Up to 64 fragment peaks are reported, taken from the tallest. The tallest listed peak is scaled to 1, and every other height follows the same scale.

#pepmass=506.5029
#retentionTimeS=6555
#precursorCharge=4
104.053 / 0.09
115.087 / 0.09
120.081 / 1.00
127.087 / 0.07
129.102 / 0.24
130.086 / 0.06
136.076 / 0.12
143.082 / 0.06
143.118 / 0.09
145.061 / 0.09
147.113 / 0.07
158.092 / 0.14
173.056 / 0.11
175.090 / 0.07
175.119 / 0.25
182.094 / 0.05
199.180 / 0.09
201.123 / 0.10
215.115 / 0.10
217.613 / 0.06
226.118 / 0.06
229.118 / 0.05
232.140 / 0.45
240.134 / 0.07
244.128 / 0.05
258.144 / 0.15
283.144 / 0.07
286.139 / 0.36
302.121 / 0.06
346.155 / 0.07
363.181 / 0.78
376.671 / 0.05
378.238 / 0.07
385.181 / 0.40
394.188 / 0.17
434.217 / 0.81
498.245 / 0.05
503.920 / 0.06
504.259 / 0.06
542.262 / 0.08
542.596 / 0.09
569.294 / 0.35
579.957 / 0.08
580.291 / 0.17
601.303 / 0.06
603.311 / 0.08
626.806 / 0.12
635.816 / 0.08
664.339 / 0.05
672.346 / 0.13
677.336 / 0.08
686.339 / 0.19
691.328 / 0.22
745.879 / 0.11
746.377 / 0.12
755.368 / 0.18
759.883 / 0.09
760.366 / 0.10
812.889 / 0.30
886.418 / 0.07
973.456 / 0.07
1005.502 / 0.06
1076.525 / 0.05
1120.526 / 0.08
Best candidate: DGIIDKEDLRDTFAAMGR (confidence 99%)
Calculated mass: 2021.9840 Da; Precursor mass error: -0.8 ppm; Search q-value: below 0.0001; Neutral mass: 2021.982 Da
Assignments: 104.053 immonium M, 115.087 internal-AA-CO, 120.081 immonium F, 143.082 internal-AA, 145.061 a2, 158.092 y1-NH3, 173.056 b2, 175.119 y1, 182.094 y3++, 201.123 internal-ID-CO, 215.115 y2-NH3, 217.613 y4++, 229.118 internal-ID, 232.140 y2, 244.128 internal-DK, 258.144 a3, 286.139 b3, 346.155 y3-NH3, 363.181 y3, 434.217 y4, 503.920 y13+++, 504.259 y13+++ 13C, 542.262 y14+++, 542.596 y14+++ 13C, 569.294 y10++, 579.957 y15+++, 626.806 y11++, 635.816 b11++, 677.336 b12-H2O++, 686.339 b12++, 691.328 y12++, 746.377 y13-H2O++, 812.889 y14++, 886.418 b8

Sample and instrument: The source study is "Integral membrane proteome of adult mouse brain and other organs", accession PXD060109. The sample material stems from Mus musculus. Sample conditions: genotype: wild type; material: skeletal muscle; extract: integral membrane fraction (carbonate-extracted); time: adult. Cleaved with trypsin.